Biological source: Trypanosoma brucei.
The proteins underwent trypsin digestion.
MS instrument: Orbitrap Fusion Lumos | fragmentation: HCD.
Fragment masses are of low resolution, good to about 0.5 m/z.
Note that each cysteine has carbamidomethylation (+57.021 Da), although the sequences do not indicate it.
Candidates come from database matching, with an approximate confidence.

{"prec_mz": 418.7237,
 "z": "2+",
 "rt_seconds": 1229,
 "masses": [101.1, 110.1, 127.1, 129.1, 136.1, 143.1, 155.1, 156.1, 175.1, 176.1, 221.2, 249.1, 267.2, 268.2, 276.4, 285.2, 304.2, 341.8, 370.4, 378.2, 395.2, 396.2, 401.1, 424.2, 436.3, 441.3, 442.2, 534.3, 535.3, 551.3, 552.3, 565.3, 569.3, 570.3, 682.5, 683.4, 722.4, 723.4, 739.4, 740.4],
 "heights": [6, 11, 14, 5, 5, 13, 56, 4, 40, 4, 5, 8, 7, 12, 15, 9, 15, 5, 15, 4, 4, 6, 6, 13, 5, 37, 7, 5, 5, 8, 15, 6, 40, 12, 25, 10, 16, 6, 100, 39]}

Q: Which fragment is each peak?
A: {"y1 +R": 175.1, "y2 +E": 304.2, "y3 +H": 441.3, "y4 +Q": 569.3, "y4(2+)": 285.2, "y5 +L": 682.5, "y5(2+)": 341.8, "y6 +G": 739.4, "y6(2+)": 370.4, "b2 +PG": 155.1, "b3 +L": 268.2, "b4 +Q": 396.2, "b5(2+) +H": 267.2, "y3-NH3": 424.2, "y4-H2O": 551.3, "y4-NH3": 552.3, "y4-H2O(2+)": 276.4, "y6-NH3": 722.4, "b4-H2O": 378.2, "a2": 127.1, "H immonium": 110.1, "y3 13C": 442.2, "y4 13C": 570.3, "y5 13C": 683.4, "y6-NH3 13C": 723.4, "y6 13C": 740.4}

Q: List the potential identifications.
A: PGLQHER
Estimated confidence: 0.99
Alternatives: none

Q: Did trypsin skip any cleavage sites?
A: Zero.

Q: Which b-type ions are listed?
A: b2, b3, b4 and b5.

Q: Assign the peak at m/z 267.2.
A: mz=267.2; ion=b5(2+); description=the first 5 residues (PGLQH), charge 2+

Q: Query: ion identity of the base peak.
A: The ion at m/z 739.4 is y6, corresponding to the last 6 residues (GLQHER), charge 1+.